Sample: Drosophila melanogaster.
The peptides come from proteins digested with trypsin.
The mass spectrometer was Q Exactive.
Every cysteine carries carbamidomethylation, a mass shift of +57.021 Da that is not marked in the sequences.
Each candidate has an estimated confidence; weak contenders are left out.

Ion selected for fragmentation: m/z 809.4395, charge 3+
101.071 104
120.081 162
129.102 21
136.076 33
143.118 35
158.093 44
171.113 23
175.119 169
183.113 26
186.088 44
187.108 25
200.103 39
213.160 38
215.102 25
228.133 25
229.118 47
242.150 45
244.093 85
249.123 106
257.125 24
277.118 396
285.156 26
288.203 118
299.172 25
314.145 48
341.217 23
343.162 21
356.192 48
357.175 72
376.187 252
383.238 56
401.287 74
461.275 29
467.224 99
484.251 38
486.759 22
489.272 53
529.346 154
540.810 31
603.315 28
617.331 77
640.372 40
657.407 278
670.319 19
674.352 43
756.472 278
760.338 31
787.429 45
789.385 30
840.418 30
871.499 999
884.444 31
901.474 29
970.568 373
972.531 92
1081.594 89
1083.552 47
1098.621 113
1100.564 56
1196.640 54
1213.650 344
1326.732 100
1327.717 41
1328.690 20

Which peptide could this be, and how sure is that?
FEVLQGLNAQLDQVDVQQIIR, confident, 99%

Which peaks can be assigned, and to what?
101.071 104 immonium Q
120.081 162 immonium F
129.102 21 ?
136.076 33 ?
143.118 35 internal-GL-CO
158.093 44 y1-NH3
171.113 23 internal-GL
175.119 169 y1
183.113 26 ?
186.088 44 internal-QG
187.108 25 internal-VD-CO
200.103 39 internal-AQ
213.160 38 internal-VL
215.102 25 internal-VD
228.133 25 internal-LN
229.118 47 internal-EV
242.150 45 internal-LQ
244.093 85 internal-DQ
249.123 106 a2
257.125 24 internal-QQ
277.118 396 b2
285.156 26 internal-GLN
288.203 118 y2
299.172 25 internal-LQG
314.145 48 internal-NAQ
341.217 23 internal-VLQ
343.162 21 internal-DQV
356.192 48 internal-VQQ
357.175 72 internal-QLD
376.187 252 b3
383.238 56 ?
401.287 74 y3
461.275 29 a4
467.224 99 ?
484.251 38 ?
486.759 22 ?
489.272 53 b4
529.346 154 y4
540.810 31 y9-H2O^2
603.315 28 ?
617.331 77 b5
640.372 40 y5-NH3
657.407 278 y5
670.319 19 ?
674.352 43 b6
756.472 278 y6
760.338 31 ?
787.429 45 b7
789.385 30 ?
840.418 30 ?
871.499 999 y7
884.444 31 b8-NH3
901.474 29 b8
970.568 373 y8
972.531 92 b9
1081.594 89 y9-NH3
1083.552 47 b10-NH3
1098.621 113 y9
1100.564 56 b10
1196.640 54 b11-NH3
1213.650 344 b11
1326.732 100 y11
1327.717 41 ?
1328.690 20 b12

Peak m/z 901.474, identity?
The ion b8 accounts for m/z 901.474: the first 8 residues (FEVLQGLN), charge 1+.

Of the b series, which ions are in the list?
b2, b3, b4, b5, b6, b7, b8, b9, b10, b11 and b12.